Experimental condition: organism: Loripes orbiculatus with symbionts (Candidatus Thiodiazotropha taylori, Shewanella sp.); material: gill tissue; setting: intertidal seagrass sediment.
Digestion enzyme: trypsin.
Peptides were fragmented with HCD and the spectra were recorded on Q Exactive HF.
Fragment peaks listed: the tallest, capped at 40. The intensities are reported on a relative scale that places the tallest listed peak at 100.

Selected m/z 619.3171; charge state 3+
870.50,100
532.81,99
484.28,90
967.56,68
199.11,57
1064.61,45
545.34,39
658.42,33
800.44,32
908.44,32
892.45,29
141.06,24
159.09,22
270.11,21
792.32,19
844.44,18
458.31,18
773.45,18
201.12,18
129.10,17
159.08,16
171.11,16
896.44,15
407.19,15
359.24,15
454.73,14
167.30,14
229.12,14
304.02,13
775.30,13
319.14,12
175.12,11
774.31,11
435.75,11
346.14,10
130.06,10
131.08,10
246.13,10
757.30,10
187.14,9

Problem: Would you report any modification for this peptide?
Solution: No, there is none to report.

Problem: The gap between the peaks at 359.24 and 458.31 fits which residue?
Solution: It works out to 99.07, which fits valine (V) (residue mass 99.07).

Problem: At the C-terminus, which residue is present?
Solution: Arginine (R).

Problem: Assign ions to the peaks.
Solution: 175.12 y1+; 359.24 y3+; 458.31 y4+; 545.34 y5+; 658.42 y6+; 773.45 y7+; 870.50 y8+; 435.75 y8++; 967.56 y9+; 484.28 y9++; 1064.61 y10+; 532.81 y10++; 159.08 b2+; 792.32 b7+; 141.06 b2-H2O+; 270.11 b3-H2O+; 775.30 b7-NH3+; 131.08 a2+; 201.12 int(LS); 229.12 int(DL); 319.14 int(FGN); 407.19 int(PPPD); 159.09 imm(W)

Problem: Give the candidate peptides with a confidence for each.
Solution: GTEWFGNPPPDLSVIAR
Confidence: very high

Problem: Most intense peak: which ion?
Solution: m/z 870.50, ion y8+, the last 8 residues (PDLSVIAR), charge 1+.

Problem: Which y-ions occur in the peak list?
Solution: y1, y3, y4, y5, y6, y7, y8, y9 and y10.

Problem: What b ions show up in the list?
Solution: b2 and b7.

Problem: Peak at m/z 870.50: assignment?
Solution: The ion y8+ accounts for m/z 870.50: the last 8 residues (PDLSVIAR), charge 1+.